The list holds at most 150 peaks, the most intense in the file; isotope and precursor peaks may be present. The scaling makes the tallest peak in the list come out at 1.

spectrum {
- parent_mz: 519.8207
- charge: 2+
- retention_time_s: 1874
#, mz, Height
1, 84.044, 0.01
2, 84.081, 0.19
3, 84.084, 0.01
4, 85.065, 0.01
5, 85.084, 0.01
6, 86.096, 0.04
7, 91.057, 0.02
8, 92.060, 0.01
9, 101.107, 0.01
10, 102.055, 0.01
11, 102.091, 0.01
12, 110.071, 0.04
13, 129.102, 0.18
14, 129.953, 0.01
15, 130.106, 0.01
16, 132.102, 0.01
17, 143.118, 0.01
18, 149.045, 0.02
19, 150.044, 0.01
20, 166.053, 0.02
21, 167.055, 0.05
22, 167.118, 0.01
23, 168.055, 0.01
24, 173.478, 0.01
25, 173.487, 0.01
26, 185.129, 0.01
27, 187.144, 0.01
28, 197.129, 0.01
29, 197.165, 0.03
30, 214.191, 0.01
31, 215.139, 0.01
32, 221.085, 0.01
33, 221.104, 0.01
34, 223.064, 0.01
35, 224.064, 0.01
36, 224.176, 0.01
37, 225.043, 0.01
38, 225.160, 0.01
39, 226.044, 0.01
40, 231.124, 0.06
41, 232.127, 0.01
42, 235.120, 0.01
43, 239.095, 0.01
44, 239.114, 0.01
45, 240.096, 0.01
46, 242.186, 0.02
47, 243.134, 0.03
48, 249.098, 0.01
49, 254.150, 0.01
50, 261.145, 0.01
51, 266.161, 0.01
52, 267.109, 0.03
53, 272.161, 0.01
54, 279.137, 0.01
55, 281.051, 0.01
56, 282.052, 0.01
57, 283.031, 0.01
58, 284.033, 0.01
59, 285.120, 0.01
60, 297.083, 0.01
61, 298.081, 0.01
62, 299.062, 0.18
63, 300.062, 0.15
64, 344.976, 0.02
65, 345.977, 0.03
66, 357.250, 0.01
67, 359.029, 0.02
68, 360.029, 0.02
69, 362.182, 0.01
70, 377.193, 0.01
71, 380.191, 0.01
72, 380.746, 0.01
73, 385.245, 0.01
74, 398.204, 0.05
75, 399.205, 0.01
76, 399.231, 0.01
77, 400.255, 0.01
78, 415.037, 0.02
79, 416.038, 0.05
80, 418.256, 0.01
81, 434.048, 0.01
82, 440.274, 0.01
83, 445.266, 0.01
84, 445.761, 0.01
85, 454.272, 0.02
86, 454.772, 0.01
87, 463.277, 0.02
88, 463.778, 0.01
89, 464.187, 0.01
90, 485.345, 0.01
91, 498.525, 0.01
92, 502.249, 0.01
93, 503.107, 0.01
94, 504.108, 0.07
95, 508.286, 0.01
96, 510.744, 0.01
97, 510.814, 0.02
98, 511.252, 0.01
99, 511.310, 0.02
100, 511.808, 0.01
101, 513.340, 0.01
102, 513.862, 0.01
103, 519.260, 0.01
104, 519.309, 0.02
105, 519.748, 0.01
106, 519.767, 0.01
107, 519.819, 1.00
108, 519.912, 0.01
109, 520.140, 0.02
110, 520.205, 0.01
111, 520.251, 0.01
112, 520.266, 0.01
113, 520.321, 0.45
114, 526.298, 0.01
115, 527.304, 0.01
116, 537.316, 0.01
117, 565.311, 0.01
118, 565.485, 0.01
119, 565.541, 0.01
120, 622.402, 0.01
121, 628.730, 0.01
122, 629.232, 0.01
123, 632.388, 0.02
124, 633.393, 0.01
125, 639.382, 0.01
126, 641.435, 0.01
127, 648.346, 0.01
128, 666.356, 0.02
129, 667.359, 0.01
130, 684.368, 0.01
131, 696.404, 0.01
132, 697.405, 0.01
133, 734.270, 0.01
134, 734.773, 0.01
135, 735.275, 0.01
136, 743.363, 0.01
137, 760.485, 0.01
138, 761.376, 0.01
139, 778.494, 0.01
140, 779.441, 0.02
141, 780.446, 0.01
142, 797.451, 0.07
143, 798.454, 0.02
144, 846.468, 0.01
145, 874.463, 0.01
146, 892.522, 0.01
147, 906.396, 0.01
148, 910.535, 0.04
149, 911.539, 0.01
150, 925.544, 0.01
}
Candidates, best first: {"KLTGIKHEL": 0.99}
Calculated monoisotopic mass: 1037.6233 Da | Precursor error: +3.4 ppm | Matched intensity: 47% | Bonds covered: 8 of 8 | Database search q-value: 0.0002 | Protein match: Cofilin-1 (CFL1, P23528) | Position in protein: 127-135 | Stretches of unproven order: none
What each peak is:
mz,ion
132.102,y1
261.145,y2
398.204,y3
526.298,y4
639.382,y5
696.404,y6
797.451,y7
399.231,y7++
910.535,y8
242.186,b2
400.255,b4
513.340,b5
641.435,b6
778.494,b7
454.272,b8++
243.134,y2-H2O
380.191,y3-H2O
508.286,y4-H2O
779.441,y7-H2O
892.522,y8-H2O
224.176,b2-H2O
225.160,b2-NH3
760.485,b7-H2O
380.746,b7-H2O++
445.266,b8-H2O++
445.761,b8-NH3++
101.107,a1
214.191,a2
485.345,a5
510.814,parent-H2O++
519.819,parent++
254.150,LTG-H2O internal
272.161,LTG internal
385.245,LTGI internal
84.044,imm E-H2O
84.081,imm K-NH3
86.096,imm L/I
102.055,imm E
110.071,imm H
85.084,imm K-NH3 iso1
399.205,y3 iso1
454.772,b8++ iso1
527.304,y4 iso1
697.405,y6 iso1
780.446,y7-H2O iso1
798.454,y7 iso1
911.539,y8 iso1

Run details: organism=Homo sapiens. Conditions of this sample: run type: fraction series; strain: SK-N-MC expressing HLA-A*02:01; material: cells; health: Ewing sarcoma; treatment: interferon gamma; dose: 100 IU/mL; time: 24 h; extract: HLA class I peptides (bb7.2 immunoprecipitation); fraction: 5. Protease treatment was omitted before the peptides were measured. Fragment spectra were generated by HCD and measured on Orbitrap Fusion.